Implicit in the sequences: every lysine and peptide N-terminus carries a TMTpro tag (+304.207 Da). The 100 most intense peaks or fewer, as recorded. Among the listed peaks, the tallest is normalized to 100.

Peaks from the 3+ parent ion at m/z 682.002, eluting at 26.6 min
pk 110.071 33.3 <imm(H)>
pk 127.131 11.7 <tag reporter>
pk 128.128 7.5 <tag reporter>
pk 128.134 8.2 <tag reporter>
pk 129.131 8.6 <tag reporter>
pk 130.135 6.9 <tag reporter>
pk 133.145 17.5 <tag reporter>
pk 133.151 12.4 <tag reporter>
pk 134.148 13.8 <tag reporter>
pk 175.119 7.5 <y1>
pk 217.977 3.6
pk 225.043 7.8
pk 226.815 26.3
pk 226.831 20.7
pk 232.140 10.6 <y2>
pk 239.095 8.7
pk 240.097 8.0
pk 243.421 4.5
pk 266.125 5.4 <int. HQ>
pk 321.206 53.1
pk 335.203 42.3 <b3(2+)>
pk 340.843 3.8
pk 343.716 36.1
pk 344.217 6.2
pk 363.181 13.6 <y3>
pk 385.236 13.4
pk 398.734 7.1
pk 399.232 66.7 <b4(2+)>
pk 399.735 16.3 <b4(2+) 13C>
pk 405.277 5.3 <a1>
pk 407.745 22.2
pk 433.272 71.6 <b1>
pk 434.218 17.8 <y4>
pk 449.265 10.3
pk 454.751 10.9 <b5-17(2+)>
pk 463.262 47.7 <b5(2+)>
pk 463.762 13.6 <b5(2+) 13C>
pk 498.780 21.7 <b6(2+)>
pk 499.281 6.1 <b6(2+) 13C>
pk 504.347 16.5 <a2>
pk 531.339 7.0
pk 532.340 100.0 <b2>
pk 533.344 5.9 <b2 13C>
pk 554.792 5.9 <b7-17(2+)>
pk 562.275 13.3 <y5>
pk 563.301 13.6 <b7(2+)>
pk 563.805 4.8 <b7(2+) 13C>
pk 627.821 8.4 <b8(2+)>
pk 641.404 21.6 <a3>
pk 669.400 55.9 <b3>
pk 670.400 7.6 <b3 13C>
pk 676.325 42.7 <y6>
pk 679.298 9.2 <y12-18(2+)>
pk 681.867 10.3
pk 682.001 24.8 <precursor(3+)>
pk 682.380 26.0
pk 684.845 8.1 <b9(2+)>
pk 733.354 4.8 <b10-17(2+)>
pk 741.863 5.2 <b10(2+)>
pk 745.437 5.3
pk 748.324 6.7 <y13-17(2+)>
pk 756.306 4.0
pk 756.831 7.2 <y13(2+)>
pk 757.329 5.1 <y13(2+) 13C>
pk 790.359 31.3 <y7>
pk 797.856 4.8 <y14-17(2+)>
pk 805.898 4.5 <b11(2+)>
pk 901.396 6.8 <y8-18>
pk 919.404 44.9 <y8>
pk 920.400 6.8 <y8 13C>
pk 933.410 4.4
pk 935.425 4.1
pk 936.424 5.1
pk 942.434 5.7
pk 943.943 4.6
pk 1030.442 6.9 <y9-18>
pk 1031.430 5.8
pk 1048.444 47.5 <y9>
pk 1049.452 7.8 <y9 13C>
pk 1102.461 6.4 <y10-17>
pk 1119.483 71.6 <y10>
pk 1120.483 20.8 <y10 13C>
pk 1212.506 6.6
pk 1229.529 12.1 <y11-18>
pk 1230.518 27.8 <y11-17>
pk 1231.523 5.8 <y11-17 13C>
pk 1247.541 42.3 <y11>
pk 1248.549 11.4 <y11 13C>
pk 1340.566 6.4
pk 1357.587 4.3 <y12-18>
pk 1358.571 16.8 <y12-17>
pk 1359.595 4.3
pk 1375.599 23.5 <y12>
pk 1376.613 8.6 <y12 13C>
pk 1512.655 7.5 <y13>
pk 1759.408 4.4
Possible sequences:
* QVHQQAEENNQAMGR, firm, 99%
Mods: only the fixed ones
Molecular formula: C76[13C]7H135N27[15N]2O29S
Taxon: Bdellovibrio bacteriovorus
Neutral mass: 2042.984 Da

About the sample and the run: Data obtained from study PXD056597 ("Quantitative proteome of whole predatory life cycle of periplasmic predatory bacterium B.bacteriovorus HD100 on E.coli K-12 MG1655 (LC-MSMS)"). The sample originates from Bdellovibrio bacteriovorus HD100. Sample conditions: strain: HD100 and K-12 MG1655; material: cell pellet; genotype: wild type; medium: Ca/HEPES buffer. Digest: trypsin. The mass spectrometer was Orbitrap Fusion Lumos.